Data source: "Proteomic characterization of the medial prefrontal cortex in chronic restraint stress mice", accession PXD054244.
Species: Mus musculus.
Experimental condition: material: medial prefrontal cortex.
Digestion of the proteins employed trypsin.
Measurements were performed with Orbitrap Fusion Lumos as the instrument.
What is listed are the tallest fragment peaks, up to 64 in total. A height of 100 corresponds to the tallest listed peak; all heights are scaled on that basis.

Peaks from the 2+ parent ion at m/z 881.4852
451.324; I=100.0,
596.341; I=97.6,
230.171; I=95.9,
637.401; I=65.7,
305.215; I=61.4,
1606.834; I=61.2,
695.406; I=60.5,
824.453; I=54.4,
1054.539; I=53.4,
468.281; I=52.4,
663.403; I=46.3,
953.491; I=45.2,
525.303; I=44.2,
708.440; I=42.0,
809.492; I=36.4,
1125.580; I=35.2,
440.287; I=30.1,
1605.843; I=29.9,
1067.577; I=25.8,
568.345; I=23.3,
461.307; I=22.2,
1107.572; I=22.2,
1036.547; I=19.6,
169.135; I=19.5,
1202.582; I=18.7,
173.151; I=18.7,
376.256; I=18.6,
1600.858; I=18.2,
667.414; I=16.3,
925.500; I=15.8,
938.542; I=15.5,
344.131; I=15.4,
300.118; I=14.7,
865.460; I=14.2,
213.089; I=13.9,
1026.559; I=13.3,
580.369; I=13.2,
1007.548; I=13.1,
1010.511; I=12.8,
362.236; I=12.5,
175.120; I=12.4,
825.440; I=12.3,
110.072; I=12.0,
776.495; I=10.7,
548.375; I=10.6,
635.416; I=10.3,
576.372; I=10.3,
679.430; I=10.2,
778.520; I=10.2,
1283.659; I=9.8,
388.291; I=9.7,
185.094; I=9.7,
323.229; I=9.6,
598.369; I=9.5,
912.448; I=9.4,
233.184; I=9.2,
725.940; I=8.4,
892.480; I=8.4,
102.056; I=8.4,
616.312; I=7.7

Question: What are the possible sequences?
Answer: [+304.2071]-YGAVEETAWK[+304.2071]
Match probability: 90%

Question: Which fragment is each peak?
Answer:
y1	451.32
y2	637.40
y3	708.44
y4	809.49
y5	938.54
y6	1067.58
b1	468.28
b2	525.30
b3	596.34
b4	695.41
b5	824.45
b6	953.49
b7	1054.54
b8	1125.58
b7-H2O	1036.55
b8-H2O	1107.57
a1	440.29
a3	568.35
a4	667.41
a6	925.50
Imm-E	102.06
cleaved tag	305.22